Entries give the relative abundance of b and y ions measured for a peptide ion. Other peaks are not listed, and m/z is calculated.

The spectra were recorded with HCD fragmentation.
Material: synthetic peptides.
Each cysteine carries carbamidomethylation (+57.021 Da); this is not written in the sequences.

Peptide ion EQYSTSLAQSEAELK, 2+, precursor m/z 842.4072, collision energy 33
147.113 -> 15.0 (y1)
258.108 -> 91.8 (b2)
260.197 -> 29.2 (y2)
389.239 -> 7.4 (y3)
421.172 -> 18.6 (b3)
460.277 -> 30.8 (y4)
589.319 -> 13.7 (y5)
676.351 -> 55.0 (y6)
804.410 -> 43.5 (y7)
875.447 -> 100.0 (y8)
988.531 -> 43.5 (y9)
1075.563 -> 78.7 (y10)
1176.611 -> 61.7 (y11)
1263.643 -> 74.3 (y12)
1426.706 -> 61.5 (y13)

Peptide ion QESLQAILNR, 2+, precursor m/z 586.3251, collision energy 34
175.119 -> 35.8 (y1)
258.108 -> 19.8 (b2)
289.162 -> 15.8 (y2)
345.140 -> 6.9 (b3)
402.246 -> 49.1 (y3)
458.225 -> 3.6 (b4)
515.330 -> 37.5 (y4)
586.367 -> 100.0 (y5)
714.426 -> 70.4 (y6)
827.510 -> 22.3 (y7)
914.542 -> 90.5 (y8)
1043.584 -> 15.1 (y9)

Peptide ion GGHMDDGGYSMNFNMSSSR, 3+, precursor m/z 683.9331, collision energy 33
115.050 -> 1.1 (b2)
175.119 -> 27.0 (y1)
252.109 -> 31.1 (b3)
262.151 -> 9.1 (y2)
349.183 -> 23.7 (y3)
383.150 -> 8.0 (b4)
436.215 -> 71.8 (y4)
489.175 -> 9.1 (b10++)
498.177 -> 13.8 (b5)
567.255 -> 56.6 (y5)
613.203 -> 16.7 (b6)
670.225 -> 11.5 (b7)
681.298 -> 100.0 (y6)
685.250 -> 3.0 (b13++)
727.246 -> 55.1 (b8)
828.367 -> 59.6 (y7)
890.310 -> 41.6 (b9)
942.410 -> 75.0 (y8)
977.342 -> 40.5 (b10)
1073.450 -> 21.6 (y9)
1108.382 -> 11.1 (b11)
1160.482 -> 11.1 (y10)
1222.425 -> 13.6 (b12)

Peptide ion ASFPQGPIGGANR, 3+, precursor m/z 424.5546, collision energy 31
159.076 -> 10.8 (b2)
175.119 -> 31.2 (y1)
180.603 -> 0.9 (y3++)
209.114 -> 3.1 (y4++)
237.625 -> 7.4 (y5++)
289.162 -> 5.8 (y2)
306.145 -> 1.1 (b3)
342.693 -> 4.2 (y7++)
360.199 -> 4.0 (y3)
417.220 -> 24.4 (y4)
474.242 -> 100.0 (y5)
483.759 -> 16.8 (y10++)
531.256 -> 1.9 (b5)
587.326 -> 12.4 (y6)
588.278 -> 28.9 (b6)
684.379 -> 6.3 (y7)
685.330 -> 1.6 (b7)
741.400 -> 14.3 (y8)
798.414 -> 8.6 (b8)
855.436 -> 0.3 (b9)